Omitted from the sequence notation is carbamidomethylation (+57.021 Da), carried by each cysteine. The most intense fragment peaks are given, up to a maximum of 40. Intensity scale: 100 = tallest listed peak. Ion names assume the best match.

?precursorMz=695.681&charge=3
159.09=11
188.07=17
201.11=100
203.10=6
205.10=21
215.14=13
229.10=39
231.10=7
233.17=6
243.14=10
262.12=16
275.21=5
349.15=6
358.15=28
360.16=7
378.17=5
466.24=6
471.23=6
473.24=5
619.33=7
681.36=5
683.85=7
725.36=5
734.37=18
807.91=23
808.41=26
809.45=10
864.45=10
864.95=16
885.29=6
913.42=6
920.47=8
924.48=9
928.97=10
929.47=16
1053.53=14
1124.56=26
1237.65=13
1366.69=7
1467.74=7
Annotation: [(725.36, "y6"), (913.42, "y8"), (807.91, "y14^2"), (864.45, "y15^2"), (358.15, "b3"), (471.23, "b4"), (681.36, "b6"), (159.09, "imm. W"), (808.41, "y14^2 M+1"), (864.95, "y15^2 M+1")]
Best match: NGWILPTVYQGMYNATTR
Chance of being right: 90%
Close rivals: none
Calculated mass: 2084.0149 Da
Bonds covered: 5 of 17
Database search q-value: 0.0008
Protein's organism: Zalophus californianus
Precursor neutral mass: 2084.021 Da

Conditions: Species of origin: Zalophus californianus. The sample: material: cerebrospinal fluid; setting: stranded animals in rehabilitation, collected post-mortem. Protein digestion was performed with trypsin. The experiment used Orbitrap Fusion Lumos as its mass spectrometer.